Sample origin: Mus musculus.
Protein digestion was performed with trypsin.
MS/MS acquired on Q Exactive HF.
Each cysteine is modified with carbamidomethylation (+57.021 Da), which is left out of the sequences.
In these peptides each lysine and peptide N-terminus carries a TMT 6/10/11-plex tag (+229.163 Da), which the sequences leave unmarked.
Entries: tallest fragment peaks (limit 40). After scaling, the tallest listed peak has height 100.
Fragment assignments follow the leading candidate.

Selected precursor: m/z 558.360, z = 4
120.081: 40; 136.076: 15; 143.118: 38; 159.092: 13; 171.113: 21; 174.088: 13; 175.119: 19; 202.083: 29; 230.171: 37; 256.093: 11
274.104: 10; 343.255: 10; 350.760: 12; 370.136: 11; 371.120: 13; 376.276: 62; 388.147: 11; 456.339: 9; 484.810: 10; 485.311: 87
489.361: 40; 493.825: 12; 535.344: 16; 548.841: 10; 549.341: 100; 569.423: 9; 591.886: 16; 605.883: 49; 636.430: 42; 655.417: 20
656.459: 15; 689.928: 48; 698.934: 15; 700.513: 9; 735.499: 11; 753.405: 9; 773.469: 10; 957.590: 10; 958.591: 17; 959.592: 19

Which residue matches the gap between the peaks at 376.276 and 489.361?
Observed 113.085, residue mass 113.084, matched to leucine or isoleucine (L/I).

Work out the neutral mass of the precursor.
2229.411 Da; that is (m/z − 1.00728) times 4.

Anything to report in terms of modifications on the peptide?
Negative.

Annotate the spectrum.
376.276: y1+
489.361: y2+
636.430: y3+
735.499: y4+
700.513: b2+
350.760: b2++
485.311: b5++
549.341: b6++
605.883: b7++
655.417: b8++
698.934: b9++
689.928: b9-H2O++
120.081: imm(F)
230.171: whole tag

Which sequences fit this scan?
KIPGDQIVSVVFIK
Confidence: 99%

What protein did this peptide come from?
Basement membrane-specific heparan sulfate proteoglycan core protein (Hspg2, Q05793), residues 125 to 138.